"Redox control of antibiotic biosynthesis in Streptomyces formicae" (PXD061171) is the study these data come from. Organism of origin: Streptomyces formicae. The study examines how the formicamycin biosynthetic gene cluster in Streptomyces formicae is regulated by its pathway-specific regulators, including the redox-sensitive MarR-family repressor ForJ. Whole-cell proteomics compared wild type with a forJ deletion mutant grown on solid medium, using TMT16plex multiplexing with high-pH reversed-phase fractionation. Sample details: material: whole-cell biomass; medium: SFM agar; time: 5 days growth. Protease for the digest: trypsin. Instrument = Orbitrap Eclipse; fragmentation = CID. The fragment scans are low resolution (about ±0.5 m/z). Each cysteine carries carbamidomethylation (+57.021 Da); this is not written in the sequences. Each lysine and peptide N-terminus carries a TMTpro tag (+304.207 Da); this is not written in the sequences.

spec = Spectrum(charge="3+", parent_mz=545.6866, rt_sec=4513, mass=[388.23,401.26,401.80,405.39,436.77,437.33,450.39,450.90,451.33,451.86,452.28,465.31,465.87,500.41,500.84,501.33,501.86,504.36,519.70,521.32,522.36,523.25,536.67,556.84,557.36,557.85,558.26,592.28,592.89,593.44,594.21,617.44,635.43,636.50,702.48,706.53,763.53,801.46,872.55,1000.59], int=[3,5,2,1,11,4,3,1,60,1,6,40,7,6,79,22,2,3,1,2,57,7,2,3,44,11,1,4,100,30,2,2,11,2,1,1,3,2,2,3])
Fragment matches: {"451.33": "y1+ +K", "522.36": "y2+ +A", "635.43": "y3+ +I", "706.53": "y4+ +A", "763.53": "y5+ +G", "702.48": "b4+", "401.26": "b5++ +V", "872.55": "b6+ +A", "436.77": "b6++", "465.31": "b7++ +G", "1000.59": "b8+ +A", "500.84": "b8++", "557.36": "b9++ +I", "592.89": "b10++ +A", "523.25": "y2+ isotope", "636.50": "y3+ isotope"}
Peptide: VQAVVAGAIAK (confidence 65%); or VQAVVAGALAK (confidence 30%)
These differ only by I and L, which have the same mass.
Neutral mass: 1634.038 Da